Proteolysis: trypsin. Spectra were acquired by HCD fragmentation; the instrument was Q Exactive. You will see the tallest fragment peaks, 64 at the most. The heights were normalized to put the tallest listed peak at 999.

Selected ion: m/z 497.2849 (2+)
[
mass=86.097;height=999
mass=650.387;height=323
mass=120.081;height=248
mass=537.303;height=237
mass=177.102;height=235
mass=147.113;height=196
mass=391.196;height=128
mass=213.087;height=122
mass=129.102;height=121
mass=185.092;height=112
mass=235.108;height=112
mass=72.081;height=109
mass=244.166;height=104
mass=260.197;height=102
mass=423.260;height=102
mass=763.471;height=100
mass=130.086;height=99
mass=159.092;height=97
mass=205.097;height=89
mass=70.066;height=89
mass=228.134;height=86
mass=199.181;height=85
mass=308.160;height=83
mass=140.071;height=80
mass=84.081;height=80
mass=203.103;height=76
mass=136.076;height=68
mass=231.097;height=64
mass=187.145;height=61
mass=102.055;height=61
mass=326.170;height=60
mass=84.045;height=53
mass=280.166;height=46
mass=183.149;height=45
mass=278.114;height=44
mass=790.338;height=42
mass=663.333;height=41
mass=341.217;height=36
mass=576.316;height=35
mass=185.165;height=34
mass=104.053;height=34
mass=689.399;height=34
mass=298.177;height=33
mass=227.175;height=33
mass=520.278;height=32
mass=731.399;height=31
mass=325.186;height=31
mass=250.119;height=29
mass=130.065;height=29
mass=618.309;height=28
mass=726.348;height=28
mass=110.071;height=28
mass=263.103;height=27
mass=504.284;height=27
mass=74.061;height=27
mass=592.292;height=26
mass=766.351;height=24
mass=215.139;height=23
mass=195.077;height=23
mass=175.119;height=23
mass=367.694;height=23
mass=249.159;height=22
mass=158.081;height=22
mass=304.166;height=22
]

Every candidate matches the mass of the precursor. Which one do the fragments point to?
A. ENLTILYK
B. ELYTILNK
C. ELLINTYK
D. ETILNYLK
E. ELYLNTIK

Candidate D.

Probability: 0.99
Assigned peaks: 74.061 -> Imm-T; 84.045 -> Imm-E-18; 84.081 -> Imm-K-17; 86.097 -> Imm-L/I; 102.055 -> a1; 129.102 -> y1-18; 130.086 -> y1-17; 136.076 -> Imm-Y; 147.113 -> y1; 187.145 -> TI-28 internal; 199.181 -> IL-28 internal; 203.103 -> a2; 213.087 -> b2-18; 215.139 -> TI internal; 227.175 -> IL internal; 228.134 -> LN internal; 231.097 -> b2; 250.119 -> NY-28 internal; 260.197 -> y2; 278.114 -> NY internal; 326.170 -> b3-18; 341.217 -> ILN internal; 391.196 -> LNY internal; 423.260 -> y3; 504.284 -> ILNY internal; 520.278 -> y4-17; 537.303 -> y4; 650.387 -> y5; 763.471 -> y6